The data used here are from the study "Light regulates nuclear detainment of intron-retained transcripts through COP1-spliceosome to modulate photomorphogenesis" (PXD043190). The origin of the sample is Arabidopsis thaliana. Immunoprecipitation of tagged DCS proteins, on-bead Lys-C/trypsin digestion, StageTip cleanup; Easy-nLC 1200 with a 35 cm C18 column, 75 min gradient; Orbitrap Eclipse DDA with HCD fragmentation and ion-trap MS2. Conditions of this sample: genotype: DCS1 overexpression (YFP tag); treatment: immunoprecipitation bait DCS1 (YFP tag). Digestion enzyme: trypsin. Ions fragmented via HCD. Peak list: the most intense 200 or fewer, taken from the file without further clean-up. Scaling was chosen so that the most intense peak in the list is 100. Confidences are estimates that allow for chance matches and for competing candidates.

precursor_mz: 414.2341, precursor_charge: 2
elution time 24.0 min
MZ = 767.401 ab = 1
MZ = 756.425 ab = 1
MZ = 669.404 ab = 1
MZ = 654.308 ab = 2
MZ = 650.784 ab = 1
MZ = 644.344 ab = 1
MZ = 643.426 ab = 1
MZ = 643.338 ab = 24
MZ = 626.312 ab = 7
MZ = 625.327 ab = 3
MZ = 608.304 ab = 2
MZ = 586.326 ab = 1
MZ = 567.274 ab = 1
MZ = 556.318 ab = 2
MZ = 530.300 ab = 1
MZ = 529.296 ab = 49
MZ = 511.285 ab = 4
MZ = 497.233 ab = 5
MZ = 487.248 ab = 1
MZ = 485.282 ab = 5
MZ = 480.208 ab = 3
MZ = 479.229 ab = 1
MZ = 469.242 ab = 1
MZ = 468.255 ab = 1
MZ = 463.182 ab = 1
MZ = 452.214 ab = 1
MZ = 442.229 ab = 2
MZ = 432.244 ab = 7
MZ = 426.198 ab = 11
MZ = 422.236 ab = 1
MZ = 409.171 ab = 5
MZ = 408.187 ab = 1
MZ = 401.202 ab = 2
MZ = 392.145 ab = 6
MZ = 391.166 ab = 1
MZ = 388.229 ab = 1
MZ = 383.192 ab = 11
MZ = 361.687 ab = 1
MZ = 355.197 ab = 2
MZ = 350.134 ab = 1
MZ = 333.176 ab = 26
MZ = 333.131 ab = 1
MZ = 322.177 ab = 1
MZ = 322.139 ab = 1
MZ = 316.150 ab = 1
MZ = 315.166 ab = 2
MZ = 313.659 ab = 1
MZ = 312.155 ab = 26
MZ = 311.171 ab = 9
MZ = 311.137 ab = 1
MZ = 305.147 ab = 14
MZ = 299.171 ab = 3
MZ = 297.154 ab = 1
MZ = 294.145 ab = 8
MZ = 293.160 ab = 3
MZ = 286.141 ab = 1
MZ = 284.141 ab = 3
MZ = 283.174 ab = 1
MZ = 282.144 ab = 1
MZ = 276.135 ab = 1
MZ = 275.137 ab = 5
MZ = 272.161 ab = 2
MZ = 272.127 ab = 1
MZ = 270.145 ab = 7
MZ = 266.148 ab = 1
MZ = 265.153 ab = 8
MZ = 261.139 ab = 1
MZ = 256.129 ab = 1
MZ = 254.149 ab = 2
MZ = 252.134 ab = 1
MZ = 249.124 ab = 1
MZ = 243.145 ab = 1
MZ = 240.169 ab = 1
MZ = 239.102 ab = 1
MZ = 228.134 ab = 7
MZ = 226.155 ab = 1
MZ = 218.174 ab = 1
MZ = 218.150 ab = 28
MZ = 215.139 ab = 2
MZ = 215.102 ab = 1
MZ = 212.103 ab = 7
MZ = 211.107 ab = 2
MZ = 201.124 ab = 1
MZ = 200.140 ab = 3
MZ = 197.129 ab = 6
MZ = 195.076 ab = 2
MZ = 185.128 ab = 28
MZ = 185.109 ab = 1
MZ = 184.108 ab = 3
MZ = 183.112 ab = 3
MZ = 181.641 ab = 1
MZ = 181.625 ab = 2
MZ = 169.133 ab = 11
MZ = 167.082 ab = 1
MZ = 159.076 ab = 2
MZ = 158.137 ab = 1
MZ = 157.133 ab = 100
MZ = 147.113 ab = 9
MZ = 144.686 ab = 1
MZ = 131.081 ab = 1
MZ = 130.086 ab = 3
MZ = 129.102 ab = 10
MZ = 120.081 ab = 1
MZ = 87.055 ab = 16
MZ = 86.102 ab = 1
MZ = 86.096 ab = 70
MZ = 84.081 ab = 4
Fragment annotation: 157.133 (a2) | 86.096 (Imm-L/I) | 529.296 (y5) | 185.128 (b2) | 218.150 (y2) | 333.176 (y3) | 312.155 (int(PVD)) | 643.338 (y6) | 87.055 (Imm-N) | 426.198 (int(NPVD)) | 169.133 (int(PV-CO)) | 383.192 (int(PVDA)) | 129.102 (y1-H2O) | 147.113 (y1) | 311.171 (int(NPV)) | 265.153 (y5^2) | 432.244 (y4) | 228.134 (int(LN)) | 626.312 (y6-NH3) | 212.103 (int(NP)) | 197.129 (int(PV)) | 84.081 (Imm-K-NH3) | 511.285 (y5-H2O) | 184.108 (int(NP-CO)) | 299.171 (b3) | 200.140 (y2-H2O) | 625.327 (y6-H2O) | 130.086 (y1-NH3) | 315.166 (y3-H2O) | 530.300 (y5 isotope) | 282.144 (b3-NH3) | 316.150 (y3-NH3) | 215.102 (int(VD)) | 286.141 (int(VDA)) | 644.344 (y6 isotope) | 322.177 (y6^2) | 201.124 (y2-NH3) | 756.425 (y7) | 158.137 (a2 isotope) | 185.109 (int(NP-CO) isotope) | 313.659 (y6-NH3^2)
Sequences that fit:
- ALNPVDAK - 0.99
Modifications: none
Theoretical neutral mass: 826.4549 Da
Mass error: -1.5 ppm
Backbone bonds with an ion: 7 of 7
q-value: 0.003
Organism: Arabidopsis thaliana
Measured neutral mass: 826.454 Da
Peptide ends: one end was not made by the enzyme